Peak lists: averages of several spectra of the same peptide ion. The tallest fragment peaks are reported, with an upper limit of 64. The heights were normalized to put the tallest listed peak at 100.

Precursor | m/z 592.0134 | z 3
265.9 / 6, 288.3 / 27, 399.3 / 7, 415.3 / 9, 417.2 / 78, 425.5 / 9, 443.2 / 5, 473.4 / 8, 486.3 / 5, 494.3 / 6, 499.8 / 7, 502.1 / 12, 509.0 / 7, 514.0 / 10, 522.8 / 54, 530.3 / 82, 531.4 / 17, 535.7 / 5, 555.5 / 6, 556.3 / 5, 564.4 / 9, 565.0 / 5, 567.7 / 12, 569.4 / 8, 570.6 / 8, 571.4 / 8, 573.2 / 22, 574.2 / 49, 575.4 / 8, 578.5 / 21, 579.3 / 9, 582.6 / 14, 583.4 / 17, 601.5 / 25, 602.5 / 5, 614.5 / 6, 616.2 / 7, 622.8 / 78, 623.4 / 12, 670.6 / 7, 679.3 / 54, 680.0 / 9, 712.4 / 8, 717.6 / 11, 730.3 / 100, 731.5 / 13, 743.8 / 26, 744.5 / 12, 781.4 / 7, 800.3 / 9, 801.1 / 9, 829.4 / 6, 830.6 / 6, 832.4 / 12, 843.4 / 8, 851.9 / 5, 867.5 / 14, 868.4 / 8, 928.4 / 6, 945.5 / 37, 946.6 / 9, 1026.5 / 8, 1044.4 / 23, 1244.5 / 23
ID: LM[Oxidation]RLSILDASSIGLIR, 98%
Calculated mass: 1773.0182 Da | Bond coverage: 7 of 15 | Protein: MAP kinase kinase kinase win1 (win1, O74304) | Taxon: Schizosaccharomyces pombe
Fragment matches: 288.3: y2; 399.3: b3-H2O; 417.2: b3; 522.8: y10(2+); 530.3: b4; 531.4: b4 M+1; 571.4: y5; 622.8: y12(2+); 679.3: y13(2+); 712.4: b6-H2O; 730.3: b6; 743.8: b14(2+); 800.3: b15(2+); 843.4: b7; 1026.5: y10-H2O; 1044.4: y10; 1244.5: y12

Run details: Species sampled: Schizosaccharomyces pombe. Frag. method: CID. MS2 resolution: low (0.5 m/z tolerance).